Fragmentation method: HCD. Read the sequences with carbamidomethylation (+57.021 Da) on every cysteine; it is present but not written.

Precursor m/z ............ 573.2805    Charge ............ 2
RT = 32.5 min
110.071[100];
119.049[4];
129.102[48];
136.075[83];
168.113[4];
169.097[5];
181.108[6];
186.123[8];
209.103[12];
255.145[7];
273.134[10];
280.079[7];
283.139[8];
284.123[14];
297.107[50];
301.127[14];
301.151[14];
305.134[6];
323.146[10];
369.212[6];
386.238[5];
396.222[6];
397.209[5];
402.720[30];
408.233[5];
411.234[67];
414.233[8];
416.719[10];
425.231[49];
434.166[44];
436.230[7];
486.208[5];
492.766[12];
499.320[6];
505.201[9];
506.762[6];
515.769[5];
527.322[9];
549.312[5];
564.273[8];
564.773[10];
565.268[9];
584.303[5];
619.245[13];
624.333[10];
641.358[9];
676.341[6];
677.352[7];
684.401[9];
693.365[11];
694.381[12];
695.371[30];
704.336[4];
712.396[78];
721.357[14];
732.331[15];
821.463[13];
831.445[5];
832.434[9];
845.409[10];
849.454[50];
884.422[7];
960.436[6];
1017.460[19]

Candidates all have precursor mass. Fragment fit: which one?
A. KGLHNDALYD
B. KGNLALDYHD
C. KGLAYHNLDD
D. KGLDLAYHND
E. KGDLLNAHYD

E

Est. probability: 0.99
Explained peaks: 297.107 [y2+ +YD]; 434.166 [y3+ +H]; 505.201 [y4+ +A]; 619.245 [y5+ +N]; 732.331 [y6+ +L]; 845.409 [y7+ +L]; 960.436 [y8+ +D]; 1017.460 [y9+ +G]; 186.123 [b2+ +KG]; 301.151 [b3+ +D]; 414.233 [b4+ +L]; 527.322 [b5+ +L]; 641.358 [b6+ +N]; 712.396 [b7+ +A]; 849.454 [b8+ +H]; 425.231 [b8++]; 506.762 [b9++ +Y]; 168.113 [b2-H2O+]; 169.097 [b2-NH3+]; 283.139 [b3-H2O+]; 284.123 [b3-NH3+]; 396.222 [b4-H2O+]; 397.209 [b4-NH3+]; 624.333 [b6-NH3+]; 694.381 [b7-H2O+]; 695.371 [b7-NH3+]; 831.445 [b8-H2O+]; 832.434 [b8-NH3+]; 416.719 [b8-NH3++]; 386.238 [a4+]; 499.320 [a5+]; 684.401 [a7+]; 821.463 [a8+]; 564.273 [p-H2O++]; 181.108 [int AH-CO]; 209.103 [int AH]; 273.134 [int HY-CO]; 301.127 [int HY]; 323.146 [int NAH]; 436.230 [int LNAH]; 486.208 [int NAHY]; 110.071 [immonium H]; 136.075 [immonium Y]; 564.773 [p-H2O++ iso1]